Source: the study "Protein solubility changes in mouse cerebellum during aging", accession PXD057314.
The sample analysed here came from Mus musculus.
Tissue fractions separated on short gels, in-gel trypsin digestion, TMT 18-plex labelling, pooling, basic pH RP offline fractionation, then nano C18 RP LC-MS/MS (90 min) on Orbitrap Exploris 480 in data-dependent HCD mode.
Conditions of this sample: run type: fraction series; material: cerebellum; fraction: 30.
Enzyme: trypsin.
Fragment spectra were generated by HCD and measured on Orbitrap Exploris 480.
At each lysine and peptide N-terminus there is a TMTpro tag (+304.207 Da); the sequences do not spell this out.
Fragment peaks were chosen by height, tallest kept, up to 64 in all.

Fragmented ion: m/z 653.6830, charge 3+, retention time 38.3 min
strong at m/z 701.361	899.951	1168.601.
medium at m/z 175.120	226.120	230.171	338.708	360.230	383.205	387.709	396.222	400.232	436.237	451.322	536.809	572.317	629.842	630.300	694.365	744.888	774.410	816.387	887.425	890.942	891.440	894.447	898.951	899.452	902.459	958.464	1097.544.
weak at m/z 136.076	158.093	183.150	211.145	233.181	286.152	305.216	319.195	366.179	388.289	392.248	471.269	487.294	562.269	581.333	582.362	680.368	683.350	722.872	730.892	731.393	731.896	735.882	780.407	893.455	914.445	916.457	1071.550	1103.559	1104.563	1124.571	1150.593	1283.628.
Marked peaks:
y1: 175.120
y3: 400.232
y4: 471.269
y5: 572.317
y6: 701.361
y7: 816.387
y8: 887.425
y9: 958.464
y10: 1071.550
y11: 1168.601
y12: 1283.628
b1: 392.248
b3++: 338.708
b4++: 396.222
b7++: 536.809
b9++: 629.842
b10++: 694.365
b11++: 744.888
b12++: 780.407
y1-NH3: 158.093
y2-NH3: 286.152
y3-NH3: 383.205
y6-H2O: 683.350
y11-H2O: 1150.593
b4-NH3: 774.410
b4-NH3++: 387.709
b5-NH3++: 436.237
b11-H2O++: 735.882
int(PL-CO): 183.150
int(PL): 211.145
int(PQ): 226.120
cleaved tag: 305.216
Assignment: SQRDPLAADETAPQR, probability 99%
Chemical formula: C75[13C]7H136N24[15N]2O29 | Calculated mass: 1958.0142 Da | Precursor mass error: +6.6 ppm | Source protein: Protein LTV1 homolog (Ltv1, Q6NSQ7) | Taxon: Mus musculus | Observed mass: 1958.027 Da